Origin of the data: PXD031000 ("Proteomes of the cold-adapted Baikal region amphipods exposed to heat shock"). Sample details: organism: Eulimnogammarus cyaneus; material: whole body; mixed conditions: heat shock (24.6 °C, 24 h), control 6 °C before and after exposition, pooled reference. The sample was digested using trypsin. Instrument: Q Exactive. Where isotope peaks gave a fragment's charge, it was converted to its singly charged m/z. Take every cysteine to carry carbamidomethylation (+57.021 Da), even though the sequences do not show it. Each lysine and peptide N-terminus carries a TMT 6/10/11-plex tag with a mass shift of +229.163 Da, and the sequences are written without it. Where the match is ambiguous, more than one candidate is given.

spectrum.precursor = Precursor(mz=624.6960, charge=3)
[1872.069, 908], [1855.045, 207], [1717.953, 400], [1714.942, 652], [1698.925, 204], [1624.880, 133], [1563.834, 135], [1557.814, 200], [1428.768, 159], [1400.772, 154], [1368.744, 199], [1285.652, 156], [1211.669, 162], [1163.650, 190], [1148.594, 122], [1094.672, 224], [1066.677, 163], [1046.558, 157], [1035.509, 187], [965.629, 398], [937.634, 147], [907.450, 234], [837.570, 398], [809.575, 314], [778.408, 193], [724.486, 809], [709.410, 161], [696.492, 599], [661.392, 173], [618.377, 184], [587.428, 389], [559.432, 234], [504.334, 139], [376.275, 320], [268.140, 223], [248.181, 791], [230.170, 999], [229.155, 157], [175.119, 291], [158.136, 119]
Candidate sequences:
* KHLQECNQK 99%
Modified residues: only the fixed ones | Precursor error: +0.3 ppm | Share of listed intensity explained: 61% | Bond coverage: 8 of 8 | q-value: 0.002 | Order not fixed by the main ion series: none
Ions assigned:
230.170 → cleaved tag
376.275 → y1
504.334 → y2
559.432 → a1
587.428 → b1
618.377 → y3
696.492 → a2
724.486 → b2
778.408 → y4
809.575 → a3
837.570 → b3
907.450 → y5
937.634 → a4
965.629 → b4
1035.509 → y6
1066.677 → a5
1094.672 → b5
1148.594 → y7
1285.652 → y8
1368.744 → b7
1872.069 → precursor